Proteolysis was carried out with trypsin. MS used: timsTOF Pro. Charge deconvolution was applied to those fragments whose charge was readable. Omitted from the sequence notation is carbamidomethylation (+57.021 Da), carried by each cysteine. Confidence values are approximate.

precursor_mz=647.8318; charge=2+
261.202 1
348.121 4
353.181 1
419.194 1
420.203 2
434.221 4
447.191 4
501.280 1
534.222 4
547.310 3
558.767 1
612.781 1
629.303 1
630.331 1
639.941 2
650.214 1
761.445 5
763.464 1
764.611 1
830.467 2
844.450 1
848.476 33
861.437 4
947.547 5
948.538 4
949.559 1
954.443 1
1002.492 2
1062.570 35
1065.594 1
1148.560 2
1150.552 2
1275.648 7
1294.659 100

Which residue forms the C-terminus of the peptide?
Lysine, i.e. K.

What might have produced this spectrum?
TMDVSK[+86.0368]LSAEK
Confidence: highly likely, 90%
Not ruled out: none close

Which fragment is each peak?
348.121 b3; 419.194 a4; 434.221 y4; 447.191 b4; 534.222 b5; 547.310 y5; 761.445 y6; 830.467 y7-18; 848.476 y7; 861.437 b7; 947.547 y8; 1002.492 b9-17; 1062.570 y9; 1148.560 b10; 1294.659 prec

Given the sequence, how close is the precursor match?
Theory gives m/z 647.8316; the error is then +0.3 ppm.

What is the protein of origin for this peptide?
Proteasome subunit alpha type-4 (Psma4, Q9R1P0), residues 200 to 210.

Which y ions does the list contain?
y4, y5, y6, y7, y8 and y9.